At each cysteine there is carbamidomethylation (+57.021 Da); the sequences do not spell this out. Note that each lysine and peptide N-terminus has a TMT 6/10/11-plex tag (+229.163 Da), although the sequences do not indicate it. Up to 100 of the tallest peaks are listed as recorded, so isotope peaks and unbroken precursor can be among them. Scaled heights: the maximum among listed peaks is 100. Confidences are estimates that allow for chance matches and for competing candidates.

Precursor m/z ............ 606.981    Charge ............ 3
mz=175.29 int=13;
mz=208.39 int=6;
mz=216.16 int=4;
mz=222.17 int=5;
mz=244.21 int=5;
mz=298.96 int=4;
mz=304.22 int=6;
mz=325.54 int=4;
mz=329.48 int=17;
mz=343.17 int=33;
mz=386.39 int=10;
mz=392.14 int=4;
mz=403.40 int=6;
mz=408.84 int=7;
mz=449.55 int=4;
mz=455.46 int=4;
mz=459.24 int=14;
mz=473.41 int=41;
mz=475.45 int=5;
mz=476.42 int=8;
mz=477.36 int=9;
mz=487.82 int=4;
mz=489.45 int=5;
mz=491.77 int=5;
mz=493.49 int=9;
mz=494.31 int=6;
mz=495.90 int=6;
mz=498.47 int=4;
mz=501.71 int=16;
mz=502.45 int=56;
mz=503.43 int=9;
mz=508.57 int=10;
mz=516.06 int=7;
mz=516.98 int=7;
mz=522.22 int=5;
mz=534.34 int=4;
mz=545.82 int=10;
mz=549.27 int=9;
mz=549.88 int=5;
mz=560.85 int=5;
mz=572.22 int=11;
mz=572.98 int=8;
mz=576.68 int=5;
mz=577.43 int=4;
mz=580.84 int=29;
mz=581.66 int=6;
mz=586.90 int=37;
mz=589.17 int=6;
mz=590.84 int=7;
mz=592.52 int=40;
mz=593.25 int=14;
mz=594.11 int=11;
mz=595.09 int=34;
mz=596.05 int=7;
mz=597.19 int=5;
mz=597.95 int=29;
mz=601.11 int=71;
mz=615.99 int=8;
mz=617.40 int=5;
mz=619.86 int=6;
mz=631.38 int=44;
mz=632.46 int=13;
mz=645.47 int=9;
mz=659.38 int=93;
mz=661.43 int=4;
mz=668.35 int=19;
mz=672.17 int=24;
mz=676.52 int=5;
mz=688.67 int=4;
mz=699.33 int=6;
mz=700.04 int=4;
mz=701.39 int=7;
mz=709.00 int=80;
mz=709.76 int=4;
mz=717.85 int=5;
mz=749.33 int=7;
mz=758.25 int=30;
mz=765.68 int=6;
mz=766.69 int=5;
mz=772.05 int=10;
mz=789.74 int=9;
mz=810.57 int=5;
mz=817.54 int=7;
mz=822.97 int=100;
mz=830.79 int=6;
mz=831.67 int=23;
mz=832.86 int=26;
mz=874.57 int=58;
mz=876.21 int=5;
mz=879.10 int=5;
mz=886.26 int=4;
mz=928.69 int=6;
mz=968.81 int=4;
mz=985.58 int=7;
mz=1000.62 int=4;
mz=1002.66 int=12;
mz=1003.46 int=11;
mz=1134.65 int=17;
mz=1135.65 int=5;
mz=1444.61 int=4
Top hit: RGLEMEGWEVVER
How sure: 99%
Lower-ranked matches: -
Bonds covered: 9 of 12
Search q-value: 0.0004
Protein match: DnaJ homolog subfamily C member 11 (Dnajc11, Q5U458)
Position in protein: 84-96
Taxon: Mus musculus
Observed mass: 1817.921 Da
Order taken from the database: G2-E4, M5-E6
Assignments: y1 175.29 | y2 304.22 | y3 403.40 | y4 502.45 | y5 631.38 | y6 817.54 | y7 874.57 | y9 1134.65 | b1 386.39 | b4++ 343.17 | b6++ 473.41 | b7 1002.66 | b8++ 595.09 | b9++ 659.38 | b10++ 709.00 | b12++ 822.97 | precursor-H2O+++ 601.11 | y4 M+1 503.43 | y9 M+1 1135.65

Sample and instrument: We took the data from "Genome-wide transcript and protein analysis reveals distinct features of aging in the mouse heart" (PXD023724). Species of origin: Mus musculus. Whole hearts lysed in SDS buffer, reduced/alkylated, methanol/chloroform precipitated, Lys-C/trypsin digested, TMT 10-plex labelled, basic reversed-phase fractionated into 24 fractions, LC-MS/MS on Orbitrap Fusion. Experimental condition: strain: Diversity Outbred; material: heart; mixed in run: 10 mice of ages 6, 12 and 18 months, both sexes. Digestion protease: trypsin. The fragmentation method was CID, and the measurements were made on Orbitrap Fusion. Fragment m/z values are accurate only to about 0.5.